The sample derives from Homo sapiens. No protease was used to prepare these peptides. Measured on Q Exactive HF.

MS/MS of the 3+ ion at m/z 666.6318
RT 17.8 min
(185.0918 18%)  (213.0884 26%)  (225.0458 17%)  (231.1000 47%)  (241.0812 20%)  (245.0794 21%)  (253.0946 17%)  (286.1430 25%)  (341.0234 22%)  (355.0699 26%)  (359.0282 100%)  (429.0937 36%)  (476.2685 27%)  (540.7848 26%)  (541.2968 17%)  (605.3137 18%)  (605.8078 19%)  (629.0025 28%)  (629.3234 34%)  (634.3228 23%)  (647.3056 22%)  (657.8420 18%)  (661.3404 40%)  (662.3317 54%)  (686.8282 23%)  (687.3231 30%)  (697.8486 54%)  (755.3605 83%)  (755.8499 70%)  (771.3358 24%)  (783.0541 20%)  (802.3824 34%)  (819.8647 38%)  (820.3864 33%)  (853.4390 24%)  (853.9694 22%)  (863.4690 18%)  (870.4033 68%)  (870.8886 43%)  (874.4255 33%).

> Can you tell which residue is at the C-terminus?
Histidine [H].

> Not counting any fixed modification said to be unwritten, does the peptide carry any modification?
Negative.

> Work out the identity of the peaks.
| m/z | ion |
|---|---|
| 476.2685 | y8++ |
| 540.7848 | y9++ +E |
| 605.3137 | y10++ +E |
| 662.3317 | y11++ +N |
| 697.8486 | y12++ +A |
| 755.3605 | y13++ +D |
| 819.8647 | y14++ +E |
| 870.4033 | y15++ +T |
| 863.4690 | y7-NH3 |
| 241.0812 | b2-H2O |
| 231.1000 | a2 |

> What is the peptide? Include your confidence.
EETEDANEEAPLRDRSH
Reliability: secure

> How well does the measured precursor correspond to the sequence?
The mass error is +0.7 ppm, as the calculated m/z is 666.6314.

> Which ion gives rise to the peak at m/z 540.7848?
The ion y9++ accounts for m/z 540.7848: the last 9 residues (EAPLRDRSH), charge 2+.

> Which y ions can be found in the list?
y8, y9, y10, y11, y12, y13, y14 and y15.

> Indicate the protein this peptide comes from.
Sarcalumenin (SRL, Q86TD4), residues 21 to 37.